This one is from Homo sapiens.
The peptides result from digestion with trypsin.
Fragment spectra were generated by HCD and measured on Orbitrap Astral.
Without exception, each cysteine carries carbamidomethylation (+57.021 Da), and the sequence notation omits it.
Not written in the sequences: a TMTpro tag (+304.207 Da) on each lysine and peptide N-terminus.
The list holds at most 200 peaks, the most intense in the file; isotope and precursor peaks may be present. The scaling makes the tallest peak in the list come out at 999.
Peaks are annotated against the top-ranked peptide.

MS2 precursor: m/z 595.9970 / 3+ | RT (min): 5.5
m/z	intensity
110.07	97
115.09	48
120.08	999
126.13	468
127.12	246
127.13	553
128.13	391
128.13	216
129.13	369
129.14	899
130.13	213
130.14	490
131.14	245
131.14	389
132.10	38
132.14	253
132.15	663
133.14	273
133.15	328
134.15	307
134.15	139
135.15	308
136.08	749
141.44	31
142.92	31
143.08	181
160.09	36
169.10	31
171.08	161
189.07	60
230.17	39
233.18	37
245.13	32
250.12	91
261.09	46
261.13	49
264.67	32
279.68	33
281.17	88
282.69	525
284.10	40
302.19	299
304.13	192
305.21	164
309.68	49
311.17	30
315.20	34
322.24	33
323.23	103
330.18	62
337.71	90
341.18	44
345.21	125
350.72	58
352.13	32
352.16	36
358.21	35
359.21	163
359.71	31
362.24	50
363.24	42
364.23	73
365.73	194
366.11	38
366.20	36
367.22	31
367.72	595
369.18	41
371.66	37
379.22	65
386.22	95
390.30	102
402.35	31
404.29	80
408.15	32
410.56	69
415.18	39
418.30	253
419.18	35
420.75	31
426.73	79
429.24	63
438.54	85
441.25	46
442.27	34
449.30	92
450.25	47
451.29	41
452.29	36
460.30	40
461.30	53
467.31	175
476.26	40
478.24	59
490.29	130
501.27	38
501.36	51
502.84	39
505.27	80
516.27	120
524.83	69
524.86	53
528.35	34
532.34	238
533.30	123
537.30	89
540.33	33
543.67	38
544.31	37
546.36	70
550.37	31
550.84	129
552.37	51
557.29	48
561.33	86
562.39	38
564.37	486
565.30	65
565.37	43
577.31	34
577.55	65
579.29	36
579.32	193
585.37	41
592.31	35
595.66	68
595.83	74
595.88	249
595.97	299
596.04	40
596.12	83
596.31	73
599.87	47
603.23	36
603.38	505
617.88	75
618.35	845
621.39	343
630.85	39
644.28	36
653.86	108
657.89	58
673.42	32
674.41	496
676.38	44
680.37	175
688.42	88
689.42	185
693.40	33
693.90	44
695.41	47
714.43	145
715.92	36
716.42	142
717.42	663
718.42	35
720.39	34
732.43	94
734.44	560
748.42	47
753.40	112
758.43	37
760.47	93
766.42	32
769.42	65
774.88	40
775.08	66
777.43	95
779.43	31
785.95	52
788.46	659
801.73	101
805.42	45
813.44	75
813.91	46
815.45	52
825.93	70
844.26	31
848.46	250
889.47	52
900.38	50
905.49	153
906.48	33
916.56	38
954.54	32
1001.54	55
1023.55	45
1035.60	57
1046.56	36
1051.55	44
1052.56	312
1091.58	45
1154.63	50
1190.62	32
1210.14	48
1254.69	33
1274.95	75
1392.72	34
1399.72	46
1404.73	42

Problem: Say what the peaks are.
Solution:
120.08  F immonium
126.13  reporter ion
127.12  reporter ion
127.13  reporter ion
128.13  reporter ion
128.13  reporter ion
129.13  reporter ion
129.14  reporter ion
130.13  reporter ion
130.14  reporter ion
131.14  reporter ion
131.14  reporter ion
132.14  reporter ion
132.15  reporter ion
133.14  reporter ion
133.15  reporter ion
134.15  reporter ion
134.15  reporter ion
135.15  reporter ion
282.69  y_2++
305.21  intact tag
359.21  y_4-NH3++
359.71  y_4-NH3++ iso1
362.24  b_1
367.72  y_4++
441.25  y_5++
490.29  b_2
544.31  b_3-NH3
546.36  y_2-H2O
561.33  b_3
564.37  y_2
565.37  y_2 iso1
603.38  y_3-H2O
618.35  b_4
621.39  y_3
689.42  a_5
717.42  b_5
718.42  b_5 iso1
734.44  y_4
848.46  b_6
905.49  b_7
906.48  b_7 iso1
1052.56  b_8

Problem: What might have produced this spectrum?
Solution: GQAGVMGFP(ox)GP(ox)K
Confidence in the match: high

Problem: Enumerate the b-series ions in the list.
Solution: b1, b2, b3, b4, b5, b6, b7 and b8.

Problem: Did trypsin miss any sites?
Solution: Missed cleavages: none.

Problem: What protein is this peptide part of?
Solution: Collagen alpha-1(I) chain (COL1A1, P02452), residues 575 to 586.